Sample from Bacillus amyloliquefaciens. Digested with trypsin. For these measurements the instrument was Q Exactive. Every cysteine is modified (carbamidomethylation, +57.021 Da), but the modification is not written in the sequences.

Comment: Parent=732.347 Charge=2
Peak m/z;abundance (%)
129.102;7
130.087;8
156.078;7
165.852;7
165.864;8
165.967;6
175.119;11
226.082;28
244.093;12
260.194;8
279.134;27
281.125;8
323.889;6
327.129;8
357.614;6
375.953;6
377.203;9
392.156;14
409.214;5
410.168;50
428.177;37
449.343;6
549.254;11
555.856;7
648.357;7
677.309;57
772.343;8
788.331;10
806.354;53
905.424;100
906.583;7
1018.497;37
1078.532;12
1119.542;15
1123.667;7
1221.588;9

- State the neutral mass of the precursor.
  1462.679 Da; that is (m/z − 1.00728) times 2.

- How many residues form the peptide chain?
  Its length is 14 residues.

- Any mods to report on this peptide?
  No.

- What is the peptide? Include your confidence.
  ENTTIVEGAGDTEK, very high

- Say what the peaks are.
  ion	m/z
y1-H2O+	129.10
y1-NH3+	130.09
b2-H2O+	226.08
b2+	244.09
b3-H2O+	327.13
y3+	377.20
b4-H2O+	428.18
y5+	549.25
y7+	677.31
y8-H2O+	788.33
y8+	806.35
y9+	905.42
y10+	1018.50
y11+	1119.54